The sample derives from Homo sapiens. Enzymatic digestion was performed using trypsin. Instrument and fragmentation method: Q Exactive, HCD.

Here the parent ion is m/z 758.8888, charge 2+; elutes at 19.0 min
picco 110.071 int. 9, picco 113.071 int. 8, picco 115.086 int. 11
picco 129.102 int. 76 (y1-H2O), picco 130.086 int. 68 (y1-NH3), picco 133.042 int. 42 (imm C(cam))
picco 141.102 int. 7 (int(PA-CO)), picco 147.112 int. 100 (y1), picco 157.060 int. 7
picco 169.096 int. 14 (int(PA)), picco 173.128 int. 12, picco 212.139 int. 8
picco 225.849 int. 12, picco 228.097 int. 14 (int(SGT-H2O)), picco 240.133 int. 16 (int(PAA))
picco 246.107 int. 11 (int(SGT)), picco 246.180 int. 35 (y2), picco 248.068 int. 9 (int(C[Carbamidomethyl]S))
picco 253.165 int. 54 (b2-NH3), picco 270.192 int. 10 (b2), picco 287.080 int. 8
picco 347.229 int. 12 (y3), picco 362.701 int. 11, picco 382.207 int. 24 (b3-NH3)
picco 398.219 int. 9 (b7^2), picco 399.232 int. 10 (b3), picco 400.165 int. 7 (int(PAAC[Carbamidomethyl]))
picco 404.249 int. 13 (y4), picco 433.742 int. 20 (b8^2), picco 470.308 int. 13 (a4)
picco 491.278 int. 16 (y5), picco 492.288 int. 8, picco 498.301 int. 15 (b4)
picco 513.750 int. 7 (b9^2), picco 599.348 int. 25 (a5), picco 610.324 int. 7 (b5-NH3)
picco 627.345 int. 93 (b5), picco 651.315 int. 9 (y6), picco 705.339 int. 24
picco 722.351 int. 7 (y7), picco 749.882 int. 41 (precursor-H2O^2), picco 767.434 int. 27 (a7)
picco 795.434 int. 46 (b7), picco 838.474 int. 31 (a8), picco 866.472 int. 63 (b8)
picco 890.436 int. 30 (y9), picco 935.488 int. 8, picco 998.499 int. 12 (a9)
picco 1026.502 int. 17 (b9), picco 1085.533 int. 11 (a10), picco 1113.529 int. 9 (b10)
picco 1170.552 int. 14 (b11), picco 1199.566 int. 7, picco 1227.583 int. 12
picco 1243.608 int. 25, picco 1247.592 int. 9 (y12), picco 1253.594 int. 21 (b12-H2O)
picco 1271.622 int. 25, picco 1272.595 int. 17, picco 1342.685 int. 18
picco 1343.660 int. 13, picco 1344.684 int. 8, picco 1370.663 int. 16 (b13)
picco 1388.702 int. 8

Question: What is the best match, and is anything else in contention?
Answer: LREVEPAAC[Carbamidomethyl]SGTVK (secure, 99%)

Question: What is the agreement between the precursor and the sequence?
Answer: Theory gives m/z 758.8930; the error is then -5.6 ppm.

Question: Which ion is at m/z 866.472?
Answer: What appears at m/z 866.472 is b8, namely the first 8 residues (LREVEPAA), charge 1+.